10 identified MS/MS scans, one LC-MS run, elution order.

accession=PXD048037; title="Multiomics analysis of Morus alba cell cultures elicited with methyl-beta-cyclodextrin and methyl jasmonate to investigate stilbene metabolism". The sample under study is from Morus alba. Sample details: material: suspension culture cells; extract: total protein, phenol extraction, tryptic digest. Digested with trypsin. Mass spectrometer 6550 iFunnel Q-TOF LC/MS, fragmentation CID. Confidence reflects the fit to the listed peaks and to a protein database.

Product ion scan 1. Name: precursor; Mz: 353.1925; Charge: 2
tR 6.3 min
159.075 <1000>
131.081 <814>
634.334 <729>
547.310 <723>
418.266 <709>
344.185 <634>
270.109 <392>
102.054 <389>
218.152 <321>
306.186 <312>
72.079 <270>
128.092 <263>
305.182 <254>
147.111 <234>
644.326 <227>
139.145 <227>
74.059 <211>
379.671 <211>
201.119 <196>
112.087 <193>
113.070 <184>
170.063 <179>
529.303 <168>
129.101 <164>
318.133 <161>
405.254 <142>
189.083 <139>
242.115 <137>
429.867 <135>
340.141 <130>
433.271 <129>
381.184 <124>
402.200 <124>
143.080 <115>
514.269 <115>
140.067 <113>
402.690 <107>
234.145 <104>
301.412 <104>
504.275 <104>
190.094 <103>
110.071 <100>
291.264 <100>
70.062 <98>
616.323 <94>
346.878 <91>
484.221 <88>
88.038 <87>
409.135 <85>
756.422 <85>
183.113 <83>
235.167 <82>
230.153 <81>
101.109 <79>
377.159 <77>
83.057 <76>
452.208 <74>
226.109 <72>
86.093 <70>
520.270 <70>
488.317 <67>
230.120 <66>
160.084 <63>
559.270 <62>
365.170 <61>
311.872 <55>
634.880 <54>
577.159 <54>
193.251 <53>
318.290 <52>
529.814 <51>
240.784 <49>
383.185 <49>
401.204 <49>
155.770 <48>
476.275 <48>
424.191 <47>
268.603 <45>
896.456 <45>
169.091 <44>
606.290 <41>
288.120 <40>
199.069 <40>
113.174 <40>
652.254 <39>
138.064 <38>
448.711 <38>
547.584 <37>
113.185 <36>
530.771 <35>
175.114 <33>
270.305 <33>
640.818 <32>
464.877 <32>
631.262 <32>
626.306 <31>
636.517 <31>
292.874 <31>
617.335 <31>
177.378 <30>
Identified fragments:
| m/z | ion |
|---|---|
| 147.111 | y1 |
| 218.152 | y2 |
| 305.182 | y3 |
| 418.266 | y4 |
| 547.310 | y5 |
| 159.075 | b2 |
| 288.120 | b3 |
| 401.204 | b4 |
| 559.270 | b6 |
| 129.101 | y1-H2O |
| 201.119 | y2-NH3 |
| 529.303 | y5-H2O |
| 270.109 | b3-H2O |
| 131.081 | a2 |
| 344.185 | p-H2O^2 |
| 102.054 | imm E |
Peptide call: SAELSAK (strong, 90%)
Bond coverage: 5 of 6; Precursor neutral mass: 704.370 Da

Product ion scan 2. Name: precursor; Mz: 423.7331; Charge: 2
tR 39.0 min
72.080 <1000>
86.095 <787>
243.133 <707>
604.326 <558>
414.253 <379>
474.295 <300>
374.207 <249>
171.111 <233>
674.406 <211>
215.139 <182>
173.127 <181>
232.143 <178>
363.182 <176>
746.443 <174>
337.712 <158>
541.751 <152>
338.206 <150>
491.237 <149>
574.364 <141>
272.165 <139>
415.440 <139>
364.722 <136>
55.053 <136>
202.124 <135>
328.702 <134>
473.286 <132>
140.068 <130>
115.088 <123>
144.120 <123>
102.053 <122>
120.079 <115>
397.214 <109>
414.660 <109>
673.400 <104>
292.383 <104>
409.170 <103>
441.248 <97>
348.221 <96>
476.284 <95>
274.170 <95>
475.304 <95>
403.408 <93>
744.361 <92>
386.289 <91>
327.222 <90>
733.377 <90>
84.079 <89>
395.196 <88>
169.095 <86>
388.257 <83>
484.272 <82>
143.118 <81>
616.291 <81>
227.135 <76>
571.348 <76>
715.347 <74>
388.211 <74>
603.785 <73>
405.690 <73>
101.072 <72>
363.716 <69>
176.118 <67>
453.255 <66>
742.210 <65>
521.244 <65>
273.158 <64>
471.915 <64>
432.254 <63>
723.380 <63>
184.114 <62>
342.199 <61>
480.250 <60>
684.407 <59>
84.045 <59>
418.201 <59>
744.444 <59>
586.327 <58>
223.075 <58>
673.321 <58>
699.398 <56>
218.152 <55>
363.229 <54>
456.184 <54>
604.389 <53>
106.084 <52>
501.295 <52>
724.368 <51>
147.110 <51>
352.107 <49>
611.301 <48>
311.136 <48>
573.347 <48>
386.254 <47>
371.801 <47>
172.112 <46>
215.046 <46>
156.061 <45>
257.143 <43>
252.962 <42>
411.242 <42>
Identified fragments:
| m/z | ion |
|---|---|
| 232.143 | y2 |
| 363.182 | y3 |
| 491.237 | y4 |
| 604.326 | y5 |
| 733.377 | y6 |
| 243.133 | b2 |
| 484.272 | b4 |
| 715.347 | y6-H2O |
| 338.206 | b3-H2O |
| 215.139 | a2 |
| 84.045 | imm E-H2O |
| 86.095 | imm L/I |
| 101.072 | imm Q |
Peptide call: LELQMGR (strong, 90%)
Bond coverage: 5 of 6; Precursor neutral mass: 845.452 Da

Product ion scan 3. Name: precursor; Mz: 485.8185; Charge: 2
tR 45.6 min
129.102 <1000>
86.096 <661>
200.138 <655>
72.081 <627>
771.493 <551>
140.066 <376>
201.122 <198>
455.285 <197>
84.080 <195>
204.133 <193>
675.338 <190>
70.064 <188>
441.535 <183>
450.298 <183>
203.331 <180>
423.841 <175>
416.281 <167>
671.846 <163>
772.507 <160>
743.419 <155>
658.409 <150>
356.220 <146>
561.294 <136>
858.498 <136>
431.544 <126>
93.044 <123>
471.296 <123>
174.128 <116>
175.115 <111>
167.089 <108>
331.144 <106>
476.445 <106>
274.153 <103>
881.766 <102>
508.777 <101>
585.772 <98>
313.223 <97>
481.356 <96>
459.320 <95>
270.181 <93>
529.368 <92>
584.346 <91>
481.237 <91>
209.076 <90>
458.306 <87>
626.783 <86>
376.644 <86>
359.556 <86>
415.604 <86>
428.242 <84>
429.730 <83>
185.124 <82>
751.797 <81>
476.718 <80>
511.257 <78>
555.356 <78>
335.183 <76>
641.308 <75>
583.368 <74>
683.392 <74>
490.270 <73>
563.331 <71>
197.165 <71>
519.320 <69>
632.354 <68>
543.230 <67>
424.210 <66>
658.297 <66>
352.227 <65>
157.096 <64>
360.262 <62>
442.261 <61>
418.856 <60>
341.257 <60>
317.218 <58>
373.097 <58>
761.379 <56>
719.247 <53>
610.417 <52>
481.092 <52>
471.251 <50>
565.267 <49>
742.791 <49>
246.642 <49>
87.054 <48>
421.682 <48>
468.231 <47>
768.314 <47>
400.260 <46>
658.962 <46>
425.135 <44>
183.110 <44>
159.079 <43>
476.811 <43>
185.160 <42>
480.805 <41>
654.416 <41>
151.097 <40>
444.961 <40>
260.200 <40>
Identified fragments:
| m/z | ion |
|---|---|
| 204.133 | y2 |
| 317.218 | y3 |
| 416.281 | y4 |
| 529.368 | y5 |
| 658.409 | y6 |
| 771.493 | y7 |
| 450.298 | y8^2 |
| 200.138 | b2 |
| 313.223 | b3 |
| 442.261 | b4 |
| 555.356 | b5 |
| 654.416 | b6 |
| 129.102 | y1-H2O |
| 183.110 | b2-NH3 |
| 476.811 | p-H2O^2 |
| 270.181 | internal-VLG |
| 455.285 | internal-IEIV |
| 72.081 | imm V |
| 84.080 | imm K-NH3 |
| 86.096 | imm L/I |
Peptide call: AKIEIVLGK (very strong, 99%)
Bond coverage: 7 of 8; Precursor neutral mass: 969.622 Da

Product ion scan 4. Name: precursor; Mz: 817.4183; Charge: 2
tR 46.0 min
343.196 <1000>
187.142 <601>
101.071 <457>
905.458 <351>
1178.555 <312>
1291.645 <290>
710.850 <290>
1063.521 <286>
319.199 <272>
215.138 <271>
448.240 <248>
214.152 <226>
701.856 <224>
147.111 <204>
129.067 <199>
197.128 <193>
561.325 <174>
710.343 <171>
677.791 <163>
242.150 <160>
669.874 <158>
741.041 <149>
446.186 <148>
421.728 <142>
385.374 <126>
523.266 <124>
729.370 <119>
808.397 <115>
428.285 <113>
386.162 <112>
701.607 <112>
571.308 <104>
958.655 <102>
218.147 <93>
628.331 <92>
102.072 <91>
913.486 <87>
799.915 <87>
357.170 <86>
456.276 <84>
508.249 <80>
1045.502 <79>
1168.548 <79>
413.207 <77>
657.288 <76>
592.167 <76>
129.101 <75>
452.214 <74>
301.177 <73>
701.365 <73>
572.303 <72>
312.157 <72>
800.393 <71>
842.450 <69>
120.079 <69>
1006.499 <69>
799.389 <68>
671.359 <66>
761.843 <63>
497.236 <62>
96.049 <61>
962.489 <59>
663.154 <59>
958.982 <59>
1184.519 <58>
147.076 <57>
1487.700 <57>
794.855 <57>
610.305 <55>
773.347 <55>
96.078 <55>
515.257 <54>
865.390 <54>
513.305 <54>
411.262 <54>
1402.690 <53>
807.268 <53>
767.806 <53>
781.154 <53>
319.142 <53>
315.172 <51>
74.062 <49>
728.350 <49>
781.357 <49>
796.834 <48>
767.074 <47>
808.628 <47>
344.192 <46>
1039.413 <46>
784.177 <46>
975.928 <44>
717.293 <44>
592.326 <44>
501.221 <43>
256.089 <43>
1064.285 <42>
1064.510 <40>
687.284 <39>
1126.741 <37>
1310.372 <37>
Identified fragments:
| m/z | ion |
|---|---|
| 147.111 | y1 |
| 218.147 | y2 |
| 319.199 | y3 |
| 448.240 | y4 |
| 561.325 | y5 |
| 905.458 | y8 |
| 1006.499 | y9 |
| 1063.521 | y10 |
| 1178.555 | y11 |
| 1291.645 | y12 |
| 710.343 | y13^2 |
| 215.138 | b2 |
| 343.196 | b3 |
| 456.276 | b4 |
| 571.308 | b5 |
| 628.331 | b6 |
| 729.370 | b7 |
| 1487.700 | b14 |
| 129.101 | y1-H2O |
| 671.359 | y6-H2O |
| 1045.502 | y10-H2O |
| 523.266 | y10-H2O^2 |
| 1402.690 | y13-NH3 |
| 197.128 | b2-H2O |
| 799.389 | b8-NH3 |
| 187.142 | a2 |
| 428.285 | a4 |
| 808.397 | p-H2O^2 |
| 214.152 | internal-LQ-CO |
| 242.150 | internal-LQ |
| 446.186 | internal-TSEQ |
| 101.071 | imm Q |
| 710.850 | y13^2+i |
| 800.393 | b8-NH3+i |
Peptide call: TLQIDGTSEQIETAK (very strong, 99%)
Bond coverage: 11 of 14; Precursor neutral mass: 1632.822 Da

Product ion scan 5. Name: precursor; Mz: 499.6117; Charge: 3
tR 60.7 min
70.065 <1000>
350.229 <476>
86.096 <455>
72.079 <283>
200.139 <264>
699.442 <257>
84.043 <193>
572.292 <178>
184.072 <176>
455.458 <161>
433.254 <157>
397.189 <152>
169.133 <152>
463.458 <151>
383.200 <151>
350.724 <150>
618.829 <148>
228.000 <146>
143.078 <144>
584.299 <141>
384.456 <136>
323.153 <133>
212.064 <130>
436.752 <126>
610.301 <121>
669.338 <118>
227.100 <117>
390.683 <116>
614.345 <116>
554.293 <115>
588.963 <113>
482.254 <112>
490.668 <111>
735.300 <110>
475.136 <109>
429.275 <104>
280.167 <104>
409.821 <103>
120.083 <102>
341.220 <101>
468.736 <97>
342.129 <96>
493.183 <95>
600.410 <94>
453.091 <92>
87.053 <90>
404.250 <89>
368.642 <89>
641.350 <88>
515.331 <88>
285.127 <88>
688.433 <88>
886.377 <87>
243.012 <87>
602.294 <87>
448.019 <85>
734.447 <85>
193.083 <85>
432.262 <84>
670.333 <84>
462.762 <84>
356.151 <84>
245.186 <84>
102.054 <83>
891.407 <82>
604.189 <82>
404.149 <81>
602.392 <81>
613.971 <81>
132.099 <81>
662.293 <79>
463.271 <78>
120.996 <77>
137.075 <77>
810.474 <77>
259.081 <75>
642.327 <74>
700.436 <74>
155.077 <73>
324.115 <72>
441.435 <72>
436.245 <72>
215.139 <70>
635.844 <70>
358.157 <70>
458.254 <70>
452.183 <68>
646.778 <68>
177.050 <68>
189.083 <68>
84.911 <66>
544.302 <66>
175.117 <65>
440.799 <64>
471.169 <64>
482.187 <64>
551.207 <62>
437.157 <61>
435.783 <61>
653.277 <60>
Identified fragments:
| m/z | ion |
|---|---|
| 602.392 | y6 |
| 699.442 | y7 |
| 350.229 | y7^2 |
| 463.271 | y9^2 |
| 215.139 | b2 |
| 572.292 | b5 |
| 669.338 | b6 |
| 429.275 | y4-NH3 |
| 341.220 | y7-H2O^2 |
| 810.474 | y8-H2O |
| 554.293 | b5-H2O |
| 544.302 | a5 |
| 641.350 | a6 |
| 342.129 | internal-DEP |
| 70.065 | imm P |
| 72.079 | imm V |
| 84.043 | imm E-H2O |
| 86.096 | imm L/I |
| 102.054 | imm E |
Peptide call: LTLDEPEPGVTVVK (strong, 90%)
Bond coverage: 5 of 13; Precursor neutral mass: 1495.813 Da

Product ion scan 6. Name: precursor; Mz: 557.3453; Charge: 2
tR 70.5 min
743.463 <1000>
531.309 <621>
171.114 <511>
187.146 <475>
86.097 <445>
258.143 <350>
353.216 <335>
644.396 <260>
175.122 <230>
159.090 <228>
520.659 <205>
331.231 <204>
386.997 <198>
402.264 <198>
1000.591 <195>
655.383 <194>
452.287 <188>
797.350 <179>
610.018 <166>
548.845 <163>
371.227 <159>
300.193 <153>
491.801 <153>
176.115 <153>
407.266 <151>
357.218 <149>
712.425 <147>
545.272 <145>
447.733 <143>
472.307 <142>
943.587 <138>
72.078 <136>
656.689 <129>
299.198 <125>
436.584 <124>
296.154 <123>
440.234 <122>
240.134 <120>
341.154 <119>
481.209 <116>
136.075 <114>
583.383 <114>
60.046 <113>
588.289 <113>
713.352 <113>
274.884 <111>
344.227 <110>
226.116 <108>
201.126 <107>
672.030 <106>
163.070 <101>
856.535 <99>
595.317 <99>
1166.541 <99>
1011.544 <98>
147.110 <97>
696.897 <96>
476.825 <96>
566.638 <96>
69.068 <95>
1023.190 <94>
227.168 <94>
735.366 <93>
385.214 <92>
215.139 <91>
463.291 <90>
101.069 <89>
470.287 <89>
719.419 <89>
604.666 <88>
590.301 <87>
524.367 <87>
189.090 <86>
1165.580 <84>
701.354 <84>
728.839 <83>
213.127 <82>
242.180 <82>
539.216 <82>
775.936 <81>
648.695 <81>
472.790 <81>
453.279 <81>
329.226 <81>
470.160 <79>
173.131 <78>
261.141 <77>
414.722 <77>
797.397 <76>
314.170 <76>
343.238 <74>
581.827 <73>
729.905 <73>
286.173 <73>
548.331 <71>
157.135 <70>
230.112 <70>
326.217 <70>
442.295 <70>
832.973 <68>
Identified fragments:
| m/z | ion |
|---|---|
| 147.110 | y1 |
| 331.231 | y3 |
| 402.264 | y4 |
| 531.309 | y5 |
| 644.396 | y6 |
| 743.463 | y7 |
| 856.535 | y8 |
| 943.587 | y9 |
| 1000.591 | y10 |
| 171.114 | b2 |
| 258.143 | b3 |
| 371.227 | b4 |
| 470.287 | b5 |
| 583.383 | b6 |
| 712.425 | b7 |
| 463.291 | y9-H2O^2 |
| 491.801 | y10-H2O^2 |
| 240.134 | b3-H2O |
| 353.216 | b4-H2O |
| 452.287 | b5-H2O |
| 548.331 | p-H2O^2 |
| 548.845 | p-NH3^2 |
| 314.170 | internal-IEA |
| 72.078 | imm V |
| 86.097 | imm L/I |
Peptide call: LGSIVIEAALK (very strong, 99%)
Bond coverage: 9 of 10; Precursor neutral mass: 1112.676 Da

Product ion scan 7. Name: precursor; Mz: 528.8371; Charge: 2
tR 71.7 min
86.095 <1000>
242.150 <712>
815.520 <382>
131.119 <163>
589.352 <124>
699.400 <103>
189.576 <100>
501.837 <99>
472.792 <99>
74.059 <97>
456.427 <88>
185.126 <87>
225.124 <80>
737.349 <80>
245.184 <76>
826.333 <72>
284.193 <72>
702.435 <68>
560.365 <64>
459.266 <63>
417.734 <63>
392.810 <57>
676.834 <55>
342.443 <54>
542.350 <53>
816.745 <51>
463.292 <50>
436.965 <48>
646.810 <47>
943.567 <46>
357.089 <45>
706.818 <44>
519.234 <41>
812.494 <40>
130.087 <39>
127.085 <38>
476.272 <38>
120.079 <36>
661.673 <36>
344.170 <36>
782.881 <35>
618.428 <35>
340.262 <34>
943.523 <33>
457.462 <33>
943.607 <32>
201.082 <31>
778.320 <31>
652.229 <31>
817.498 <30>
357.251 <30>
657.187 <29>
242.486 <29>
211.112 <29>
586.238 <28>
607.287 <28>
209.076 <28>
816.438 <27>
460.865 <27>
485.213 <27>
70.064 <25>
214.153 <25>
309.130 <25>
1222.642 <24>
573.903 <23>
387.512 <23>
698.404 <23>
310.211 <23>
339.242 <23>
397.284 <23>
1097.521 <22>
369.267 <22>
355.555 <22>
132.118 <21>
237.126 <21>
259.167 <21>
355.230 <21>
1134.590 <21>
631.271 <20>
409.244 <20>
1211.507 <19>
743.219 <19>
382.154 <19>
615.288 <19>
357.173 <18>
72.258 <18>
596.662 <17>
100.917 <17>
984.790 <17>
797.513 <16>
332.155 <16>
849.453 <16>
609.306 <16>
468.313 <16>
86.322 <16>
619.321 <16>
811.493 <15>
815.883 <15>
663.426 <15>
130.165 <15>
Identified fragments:
| m/z | ion |
|---|---|
| 476.272 | y4 |
| 589.352 | y5 |
| 702.435 | y6 |
| 815.520 | y7 |
| 943.567 | y8 |
| 242.150 | b2 |
| 355.230 | b3 |
| 468.313 | b4 |
| 811.493 | b7 |
| 130.087 | y1-NH3 |
| 797.513 | y7-H2O |
| 463.292 | y8-H2O^2 |
| 225.124 | b2-NH3 |
| 214.153 | a2 |
| 74.059 | imm T |
| 86.095 | imm L/I |
Peptide call: IQLLLTEVK (very strong, 99%)
Bond coverage: 6 of 8; Precursor neutral mass: 1055.660 Da

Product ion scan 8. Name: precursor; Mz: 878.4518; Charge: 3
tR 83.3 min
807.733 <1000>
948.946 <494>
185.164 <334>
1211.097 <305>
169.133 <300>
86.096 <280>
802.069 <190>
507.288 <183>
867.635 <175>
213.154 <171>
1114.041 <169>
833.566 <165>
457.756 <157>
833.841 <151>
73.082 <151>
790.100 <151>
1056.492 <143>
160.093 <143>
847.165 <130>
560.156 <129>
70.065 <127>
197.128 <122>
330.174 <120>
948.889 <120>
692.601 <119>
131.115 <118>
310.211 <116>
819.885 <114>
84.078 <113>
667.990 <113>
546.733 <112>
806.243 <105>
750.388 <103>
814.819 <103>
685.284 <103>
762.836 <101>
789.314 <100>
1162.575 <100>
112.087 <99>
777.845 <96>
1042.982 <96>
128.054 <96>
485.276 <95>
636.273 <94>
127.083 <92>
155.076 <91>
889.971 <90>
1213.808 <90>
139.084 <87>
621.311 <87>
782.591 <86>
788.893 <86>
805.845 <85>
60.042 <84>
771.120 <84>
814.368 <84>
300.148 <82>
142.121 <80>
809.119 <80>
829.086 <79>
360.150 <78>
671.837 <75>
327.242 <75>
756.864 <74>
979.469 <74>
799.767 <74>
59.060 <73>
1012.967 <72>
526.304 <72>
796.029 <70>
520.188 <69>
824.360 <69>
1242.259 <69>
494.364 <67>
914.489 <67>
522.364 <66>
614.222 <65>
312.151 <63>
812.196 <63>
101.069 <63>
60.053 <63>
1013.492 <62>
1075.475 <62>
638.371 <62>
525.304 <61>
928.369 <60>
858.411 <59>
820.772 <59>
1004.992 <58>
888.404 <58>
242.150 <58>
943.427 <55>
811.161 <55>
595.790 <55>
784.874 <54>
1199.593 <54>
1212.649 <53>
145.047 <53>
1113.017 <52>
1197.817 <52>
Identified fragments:
| m/z | ion |
|---|---|
| 948.946 | y17^2 |
| 1012.967 | y18^2 |
| 1056.492 | y19^2 |
| 1113.017 | y20^2 |
| 1162.575 | y21^2 |
| 1211.097 | y22^2 |
| 807.733 | y22^3 |
| 310.211 | b3 |
| 522.364 | b5 |
| 185.164 | a2 |
| 70.065 | imm P |
| 86.096 | imm L/I |
| 112.087 | imm R-NH3 |
Peptide call: IVPVLSQPGDDWKGETGYVQAAFR (strong, 90%)
Bond coverage: 6 of 23; Precursor neutral mass: 2632.334 Da

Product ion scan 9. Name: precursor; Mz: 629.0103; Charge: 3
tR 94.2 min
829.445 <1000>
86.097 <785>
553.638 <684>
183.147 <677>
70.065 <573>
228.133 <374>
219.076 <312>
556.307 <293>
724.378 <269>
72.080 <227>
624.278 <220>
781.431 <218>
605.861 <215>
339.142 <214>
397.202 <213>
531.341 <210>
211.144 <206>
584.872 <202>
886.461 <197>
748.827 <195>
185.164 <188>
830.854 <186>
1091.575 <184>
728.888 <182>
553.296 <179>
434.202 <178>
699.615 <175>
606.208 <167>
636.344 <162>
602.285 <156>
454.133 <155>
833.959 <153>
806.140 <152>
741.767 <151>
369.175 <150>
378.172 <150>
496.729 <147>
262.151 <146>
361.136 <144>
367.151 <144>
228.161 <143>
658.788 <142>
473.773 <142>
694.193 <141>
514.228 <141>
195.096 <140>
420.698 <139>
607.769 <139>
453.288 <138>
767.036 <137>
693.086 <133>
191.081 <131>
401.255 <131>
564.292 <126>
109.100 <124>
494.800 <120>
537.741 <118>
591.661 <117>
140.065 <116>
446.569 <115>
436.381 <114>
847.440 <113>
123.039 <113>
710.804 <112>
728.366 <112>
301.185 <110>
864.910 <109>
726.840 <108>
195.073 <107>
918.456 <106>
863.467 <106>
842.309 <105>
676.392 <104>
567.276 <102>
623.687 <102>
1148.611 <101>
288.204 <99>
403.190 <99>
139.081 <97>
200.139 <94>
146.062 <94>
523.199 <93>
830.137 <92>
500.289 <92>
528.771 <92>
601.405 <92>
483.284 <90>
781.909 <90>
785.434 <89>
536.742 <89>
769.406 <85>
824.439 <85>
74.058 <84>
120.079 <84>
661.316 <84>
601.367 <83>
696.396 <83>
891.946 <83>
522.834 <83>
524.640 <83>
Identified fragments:
| m/z | ion |
|---|---|
| 601.367 | y5 |
| 863.467 | y7 |
| 1091.575 | y9 |
| 1148.611 | y10 |
| 724.378 | y13^2 |
| 829.445 | y15^2 |
| 553.296 | y15^3 |
| 886.461 | y16^2 |
| 228.133 | b2 |
| 200.139 | a2 |
| 70.065 | imm P |
| 86.097 | imm L/I |
| 120.079 | imm F |
Peptide call: INPLADIGIDFDAINRK (strong, 90%)
Bond coverage: 7 of 16; Precursor neutral mass: 1884.009 Da

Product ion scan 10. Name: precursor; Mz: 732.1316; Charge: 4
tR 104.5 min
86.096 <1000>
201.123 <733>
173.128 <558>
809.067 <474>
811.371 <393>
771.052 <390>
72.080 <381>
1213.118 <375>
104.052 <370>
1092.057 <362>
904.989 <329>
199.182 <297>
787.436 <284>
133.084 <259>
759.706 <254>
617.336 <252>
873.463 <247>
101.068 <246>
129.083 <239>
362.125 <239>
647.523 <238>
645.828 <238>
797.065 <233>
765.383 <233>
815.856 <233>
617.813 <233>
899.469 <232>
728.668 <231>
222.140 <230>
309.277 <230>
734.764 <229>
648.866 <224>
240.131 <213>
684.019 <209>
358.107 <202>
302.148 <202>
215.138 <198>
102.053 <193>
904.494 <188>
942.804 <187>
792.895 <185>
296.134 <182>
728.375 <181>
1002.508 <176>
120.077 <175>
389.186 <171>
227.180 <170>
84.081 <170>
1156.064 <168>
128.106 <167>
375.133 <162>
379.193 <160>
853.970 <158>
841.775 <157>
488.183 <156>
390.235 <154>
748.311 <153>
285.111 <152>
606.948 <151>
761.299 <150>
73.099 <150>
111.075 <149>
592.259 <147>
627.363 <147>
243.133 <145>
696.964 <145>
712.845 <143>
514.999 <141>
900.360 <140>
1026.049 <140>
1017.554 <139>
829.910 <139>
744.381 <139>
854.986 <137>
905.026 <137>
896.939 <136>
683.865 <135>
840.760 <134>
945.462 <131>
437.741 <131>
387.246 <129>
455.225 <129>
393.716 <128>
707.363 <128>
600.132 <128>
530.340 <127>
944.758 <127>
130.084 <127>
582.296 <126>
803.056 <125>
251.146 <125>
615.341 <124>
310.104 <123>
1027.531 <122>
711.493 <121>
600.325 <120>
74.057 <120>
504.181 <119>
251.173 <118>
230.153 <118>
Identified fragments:
| m/z | ion |
|---|---|
| 390.235 | y3 |
| 393.716 | y7^2 |
| 873.463 | y8 |
| 1002.508 | y9 |
| 853.970 | y15^2 |
| 904.494 | y16^2 |
| 1156.064 | y20^2 |
| 771.052 | y20^3 |
| 942.804 | y25^3 |
| 707.363 | y25^4 |
| 201.123 | b2 |
| 389.186 | b4 |
| 130.084 | y1-NH3 |
| 240.131 | b3-H2O |
| 896.939 | b16-H2O^2 |
| 173.128 | a2 |
| 230.153 | a3 |
| 375.133 | internal-MDQ |
| 72.080 | imm V |
| 84.081 | imm K-NH3 |
| 86.096 | imm L/I |
| 104.052 | imm M |
| 904.989 | y16^2+i |
Peptide call: VTGMLLEMDQTEVLHLIESPDALKDK (strong, 90%)
Bond coverage: 10 of 25; Precursor neutral mass: 2924.497 Da